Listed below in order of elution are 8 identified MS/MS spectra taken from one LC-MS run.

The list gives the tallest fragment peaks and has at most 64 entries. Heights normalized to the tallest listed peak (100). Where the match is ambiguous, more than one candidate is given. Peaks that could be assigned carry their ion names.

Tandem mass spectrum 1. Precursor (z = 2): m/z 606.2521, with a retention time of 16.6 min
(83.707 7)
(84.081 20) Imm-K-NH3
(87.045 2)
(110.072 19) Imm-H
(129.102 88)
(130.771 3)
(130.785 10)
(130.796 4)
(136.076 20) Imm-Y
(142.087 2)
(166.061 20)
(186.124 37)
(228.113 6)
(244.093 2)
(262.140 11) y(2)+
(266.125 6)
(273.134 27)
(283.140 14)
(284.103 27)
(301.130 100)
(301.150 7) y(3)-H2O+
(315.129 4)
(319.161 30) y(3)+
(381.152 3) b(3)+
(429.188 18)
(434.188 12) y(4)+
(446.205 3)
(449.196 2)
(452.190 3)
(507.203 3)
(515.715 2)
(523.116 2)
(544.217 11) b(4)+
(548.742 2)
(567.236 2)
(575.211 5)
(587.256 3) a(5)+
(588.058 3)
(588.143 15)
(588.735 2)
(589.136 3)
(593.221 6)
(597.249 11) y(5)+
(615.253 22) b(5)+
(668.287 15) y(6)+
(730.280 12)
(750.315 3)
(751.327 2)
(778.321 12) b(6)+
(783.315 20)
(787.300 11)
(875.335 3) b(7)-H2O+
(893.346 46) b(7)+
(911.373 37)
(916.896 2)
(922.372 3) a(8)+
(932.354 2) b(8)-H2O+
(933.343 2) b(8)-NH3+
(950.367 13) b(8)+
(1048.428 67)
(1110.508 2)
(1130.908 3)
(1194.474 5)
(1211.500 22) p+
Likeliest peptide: HDQYAYDGKD (99%)
Monoisotopic mass: 1210.4891 Da | Error: +0.5 ppm | Bonds covered: 6 of 9 | Protein match: HLA class I histocompatibility antigen, B alpha chain (HLA-B, P01889) | Species: Homo sapiens

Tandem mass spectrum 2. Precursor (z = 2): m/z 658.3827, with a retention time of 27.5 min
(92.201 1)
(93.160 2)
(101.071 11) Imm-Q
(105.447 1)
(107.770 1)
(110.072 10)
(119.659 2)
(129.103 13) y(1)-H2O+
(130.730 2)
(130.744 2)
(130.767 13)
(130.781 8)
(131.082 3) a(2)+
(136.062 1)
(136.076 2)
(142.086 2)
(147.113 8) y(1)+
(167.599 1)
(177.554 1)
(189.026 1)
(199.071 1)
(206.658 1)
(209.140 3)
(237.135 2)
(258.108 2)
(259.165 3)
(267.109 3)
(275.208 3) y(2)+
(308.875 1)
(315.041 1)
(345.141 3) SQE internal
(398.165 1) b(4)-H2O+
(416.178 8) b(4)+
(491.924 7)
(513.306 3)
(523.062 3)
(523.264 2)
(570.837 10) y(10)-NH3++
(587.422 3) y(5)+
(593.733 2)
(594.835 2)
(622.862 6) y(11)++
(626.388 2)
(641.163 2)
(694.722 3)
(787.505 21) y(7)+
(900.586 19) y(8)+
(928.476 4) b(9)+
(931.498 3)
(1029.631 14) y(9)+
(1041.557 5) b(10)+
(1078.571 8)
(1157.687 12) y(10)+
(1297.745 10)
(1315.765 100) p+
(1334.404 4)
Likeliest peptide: ASQEIAEKALKK (99%)
Monoisotopic mass: 1314.7507 Da | Error: +0.1 ppm | Bonds covered: 9 of 11

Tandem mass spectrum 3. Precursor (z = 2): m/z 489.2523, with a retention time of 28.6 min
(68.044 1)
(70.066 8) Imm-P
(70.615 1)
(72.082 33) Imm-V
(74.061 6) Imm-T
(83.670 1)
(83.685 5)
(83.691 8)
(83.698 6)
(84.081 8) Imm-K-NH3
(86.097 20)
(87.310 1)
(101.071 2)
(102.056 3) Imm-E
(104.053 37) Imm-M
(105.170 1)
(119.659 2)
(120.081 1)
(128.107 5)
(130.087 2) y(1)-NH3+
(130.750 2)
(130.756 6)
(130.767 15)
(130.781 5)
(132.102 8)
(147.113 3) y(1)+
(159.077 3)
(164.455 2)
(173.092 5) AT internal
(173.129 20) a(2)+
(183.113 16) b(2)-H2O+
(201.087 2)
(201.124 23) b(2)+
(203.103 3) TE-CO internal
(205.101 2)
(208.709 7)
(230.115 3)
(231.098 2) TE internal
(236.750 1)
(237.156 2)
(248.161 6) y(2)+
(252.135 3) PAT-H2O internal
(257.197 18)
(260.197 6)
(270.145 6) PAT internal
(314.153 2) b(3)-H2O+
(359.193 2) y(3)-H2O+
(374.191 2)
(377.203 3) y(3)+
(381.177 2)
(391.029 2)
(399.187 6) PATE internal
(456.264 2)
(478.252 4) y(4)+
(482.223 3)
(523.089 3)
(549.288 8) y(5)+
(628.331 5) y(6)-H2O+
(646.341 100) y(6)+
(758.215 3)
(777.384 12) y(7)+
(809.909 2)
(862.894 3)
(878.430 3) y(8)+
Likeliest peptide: VTMPATETK (99%)
Monoisotopic mass: 976.4899 Da | Error: +0.1 ppm | Bonds covered: 8 of 8 | Protein match: Melanoma-associated antigen D2 (MAGED2, Q9UNF1) | Species: Homo sapiens

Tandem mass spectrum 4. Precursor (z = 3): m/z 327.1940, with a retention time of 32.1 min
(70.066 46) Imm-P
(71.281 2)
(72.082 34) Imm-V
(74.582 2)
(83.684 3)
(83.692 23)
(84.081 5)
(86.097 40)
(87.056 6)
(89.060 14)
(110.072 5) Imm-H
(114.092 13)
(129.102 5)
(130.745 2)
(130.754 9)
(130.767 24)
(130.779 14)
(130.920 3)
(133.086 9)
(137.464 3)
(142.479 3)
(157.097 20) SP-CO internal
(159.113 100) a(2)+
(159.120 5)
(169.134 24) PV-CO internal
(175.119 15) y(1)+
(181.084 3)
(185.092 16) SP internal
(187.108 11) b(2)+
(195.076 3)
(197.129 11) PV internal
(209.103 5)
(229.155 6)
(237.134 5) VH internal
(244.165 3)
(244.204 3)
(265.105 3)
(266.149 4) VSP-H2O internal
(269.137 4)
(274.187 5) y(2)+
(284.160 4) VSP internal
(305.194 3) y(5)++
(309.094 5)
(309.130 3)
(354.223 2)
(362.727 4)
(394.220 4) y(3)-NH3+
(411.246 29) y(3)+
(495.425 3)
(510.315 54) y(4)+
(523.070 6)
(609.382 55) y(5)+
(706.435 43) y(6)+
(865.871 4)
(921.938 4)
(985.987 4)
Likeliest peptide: SVSPVVHVR (99%)
Monoisotopic mass: 978.5611 Da | Error: -0.9 ppm | Bonds covered: 7 of 8 | Protein match: Heterogeneous nuclear ribonucleoprotein L-like (HNRNPLL, Q8WVV9) | Species: Homo sapiens

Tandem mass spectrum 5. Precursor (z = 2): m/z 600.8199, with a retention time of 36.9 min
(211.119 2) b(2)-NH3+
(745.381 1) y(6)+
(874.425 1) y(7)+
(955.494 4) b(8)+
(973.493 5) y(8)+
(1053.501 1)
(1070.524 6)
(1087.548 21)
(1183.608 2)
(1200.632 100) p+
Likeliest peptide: ARVEVERDNL (90%)
Monoisotopic mass: 1199.6258 Da | Error: -0.5 ppm | Bonds covered: 4 of 9 | Protein match: Vimentin (VIM, P08670) | Species: Homo sapiens

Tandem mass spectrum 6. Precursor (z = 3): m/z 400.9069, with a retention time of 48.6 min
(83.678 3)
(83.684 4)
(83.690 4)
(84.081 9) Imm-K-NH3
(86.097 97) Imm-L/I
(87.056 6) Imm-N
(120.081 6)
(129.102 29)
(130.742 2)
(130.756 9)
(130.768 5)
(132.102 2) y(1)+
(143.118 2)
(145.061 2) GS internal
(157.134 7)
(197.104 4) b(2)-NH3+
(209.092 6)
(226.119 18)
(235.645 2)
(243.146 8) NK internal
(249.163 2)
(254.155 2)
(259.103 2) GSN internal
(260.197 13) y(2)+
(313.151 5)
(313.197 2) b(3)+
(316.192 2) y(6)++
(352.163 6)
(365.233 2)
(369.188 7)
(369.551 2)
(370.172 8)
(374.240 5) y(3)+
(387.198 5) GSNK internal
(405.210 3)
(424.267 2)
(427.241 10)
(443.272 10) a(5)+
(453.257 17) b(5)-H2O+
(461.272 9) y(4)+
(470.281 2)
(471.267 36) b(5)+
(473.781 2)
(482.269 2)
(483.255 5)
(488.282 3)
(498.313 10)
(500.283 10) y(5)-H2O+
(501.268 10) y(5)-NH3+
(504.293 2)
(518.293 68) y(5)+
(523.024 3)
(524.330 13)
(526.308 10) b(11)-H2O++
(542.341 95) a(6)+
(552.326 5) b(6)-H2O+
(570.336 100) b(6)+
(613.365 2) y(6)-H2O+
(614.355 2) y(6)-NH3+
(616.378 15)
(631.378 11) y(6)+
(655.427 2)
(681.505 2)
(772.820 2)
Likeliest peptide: GRVGTVIGSNKL (99%)
Monoisotopic mass: 1199.6986 Da | Error: +0.2 ppm | Bonds covered: 8 of 11 | Protein match: Poly [ADP-ribose] polymerase 1 (PARP1, P09874) | Species: Homo sapiens

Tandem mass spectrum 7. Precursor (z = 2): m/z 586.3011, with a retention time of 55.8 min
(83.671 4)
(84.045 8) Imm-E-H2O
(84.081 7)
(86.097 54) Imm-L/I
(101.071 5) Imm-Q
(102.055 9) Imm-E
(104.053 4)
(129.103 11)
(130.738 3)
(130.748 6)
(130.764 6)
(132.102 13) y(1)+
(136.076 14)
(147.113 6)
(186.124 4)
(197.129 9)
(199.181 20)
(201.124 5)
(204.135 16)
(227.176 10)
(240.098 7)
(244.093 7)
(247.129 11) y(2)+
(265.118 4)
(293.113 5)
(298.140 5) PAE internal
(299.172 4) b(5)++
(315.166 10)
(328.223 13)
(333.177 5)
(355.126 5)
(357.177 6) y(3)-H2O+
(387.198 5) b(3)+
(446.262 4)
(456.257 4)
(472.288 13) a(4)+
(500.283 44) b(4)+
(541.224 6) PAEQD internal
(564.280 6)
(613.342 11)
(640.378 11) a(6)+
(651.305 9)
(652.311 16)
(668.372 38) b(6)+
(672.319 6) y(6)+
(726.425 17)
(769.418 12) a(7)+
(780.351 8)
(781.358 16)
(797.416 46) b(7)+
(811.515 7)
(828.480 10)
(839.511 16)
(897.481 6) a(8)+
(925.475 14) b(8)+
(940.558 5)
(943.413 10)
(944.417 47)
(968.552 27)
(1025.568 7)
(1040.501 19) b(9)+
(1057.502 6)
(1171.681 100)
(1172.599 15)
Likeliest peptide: RETLPAEQDL (98%)
Monoisotopic mass: 1170.5881 Da | Error: -0.4 ppm | Bonds covered: 7 of 9 | Protein match: Proteasome subunit alpha type-1 (PSMA1, P25786) | Species: Homo sapiens
Probably mixed in: LLYESPERY/2 at m/z 585.30, with b(2)+ 227.176, y(4)+ 564.280, y(5)+ 651.305, y(6)+ 780.351, y(7)+ 943.413

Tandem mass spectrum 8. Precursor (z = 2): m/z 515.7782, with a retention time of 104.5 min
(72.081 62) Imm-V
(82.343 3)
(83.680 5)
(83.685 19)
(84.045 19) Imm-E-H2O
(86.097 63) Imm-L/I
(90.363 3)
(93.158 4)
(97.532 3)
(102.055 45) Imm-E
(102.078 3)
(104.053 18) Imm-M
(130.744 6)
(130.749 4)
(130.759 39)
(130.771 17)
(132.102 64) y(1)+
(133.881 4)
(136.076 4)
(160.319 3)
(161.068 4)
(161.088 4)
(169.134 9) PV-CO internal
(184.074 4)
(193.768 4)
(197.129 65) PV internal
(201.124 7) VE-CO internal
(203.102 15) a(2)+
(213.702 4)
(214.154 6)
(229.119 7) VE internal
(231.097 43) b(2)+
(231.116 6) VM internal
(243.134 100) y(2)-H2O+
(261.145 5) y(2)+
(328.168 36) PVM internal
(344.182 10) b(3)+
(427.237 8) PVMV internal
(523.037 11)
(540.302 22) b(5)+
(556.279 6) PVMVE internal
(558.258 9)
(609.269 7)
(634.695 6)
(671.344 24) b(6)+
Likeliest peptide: TELPVMVEL (99%)
Monoisotopic mass: 1029.5416 Da | Error: +0.2 ppm | Bonds covered: 6 of 8

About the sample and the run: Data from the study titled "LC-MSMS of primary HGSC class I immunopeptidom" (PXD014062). Sample origin: Homo sapiens. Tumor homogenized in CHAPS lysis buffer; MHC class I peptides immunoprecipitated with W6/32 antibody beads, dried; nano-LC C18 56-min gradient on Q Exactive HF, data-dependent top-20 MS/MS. Sample details: material: ovarian tumor tissue; clinical group: high-grade serous ovarian carcinoma; extract: MHC class I immunoprecipitated peptides (W6/32). No protease was added before measurement. The data come from Q Exactive HF.